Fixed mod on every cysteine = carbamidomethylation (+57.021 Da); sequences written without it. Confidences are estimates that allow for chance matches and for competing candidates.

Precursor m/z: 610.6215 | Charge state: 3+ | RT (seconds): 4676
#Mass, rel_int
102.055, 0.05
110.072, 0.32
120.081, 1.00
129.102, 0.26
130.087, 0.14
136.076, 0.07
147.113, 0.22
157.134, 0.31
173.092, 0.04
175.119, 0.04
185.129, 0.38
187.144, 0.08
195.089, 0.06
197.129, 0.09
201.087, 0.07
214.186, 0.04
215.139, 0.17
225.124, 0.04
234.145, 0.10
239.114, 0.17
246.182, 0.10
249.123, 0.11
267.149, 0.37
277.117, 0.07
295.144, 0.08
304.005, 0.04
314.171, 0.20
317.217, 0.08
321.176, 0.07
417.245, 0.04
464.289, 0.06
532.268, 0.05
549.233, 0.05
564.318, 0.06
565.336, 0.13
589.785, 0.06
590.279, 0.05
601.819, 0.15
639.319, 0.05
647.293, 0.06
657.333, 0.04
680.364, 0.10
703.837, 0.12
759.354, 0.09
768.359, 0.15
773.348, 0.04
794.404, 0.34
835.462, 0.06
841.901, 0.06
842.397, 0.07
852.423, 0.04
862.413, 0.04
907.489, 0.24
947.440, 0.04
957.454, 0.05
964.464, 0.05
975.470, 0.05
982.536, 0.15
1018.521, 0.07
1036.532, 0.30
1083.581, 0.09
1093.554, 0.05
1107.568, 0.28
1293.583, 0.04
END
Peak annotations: y1 (147.11) | y2 (234.15) | y3 (321.18) | y8 (964.46) | y9²⁺ (532.27) | y10²⁺ (589.79) | y11 (1293.58) | y11²⁺ (647.29) | y12²⁺ (703.84) | y13²⁺ (768.36) | y14²⁺ (841.90) | b2 (295.14) | y1-H2O (129.10) | y1-NH3 (130.09) | y5-NH3 (549.23) | y8-NH3 (947.44) | y13-H2O²⁺ (759.35) | a2 (267.15) | immonium E (102.06) | immonium F (120.08) | y14²⁺ 13C (842.40)
Best hit: FFELDDVNRQNMSSK (prob. 0.99)
Error: +0.7 ppm
Share of listed intensity explained: 39%
Bond coverage: 10 of 14
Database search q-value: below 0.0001
Source protein: Ribosomal protein S1 (rpsA, A0AAI8MLW1)
Protein positions: 180-194
Organism: Helicobacter cinaedi
Measured neutral mass: 1828.843 Da
Further peaks fit a co-eluting peptide: IAEINDTFAVK (2+), giving b2 (185.13) | y2 (246.18) | b3 (314.17) | y3 (317.22) | y4 (464.29) | y5 (565.34) | y6 (680.36) | y7 (794.40) | y8 (907.49) | y9 (1036.53) | y10 (1107.57)

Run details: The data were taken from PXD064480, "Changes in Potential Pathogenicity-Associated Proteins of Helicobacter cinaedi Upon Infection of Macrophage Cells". Species: Helicobacter cinaedi CCUG 18818 = ATCC BAA-847. Cleavage enzyme: trypsin. Mass spectrometer: Q Exactive HF.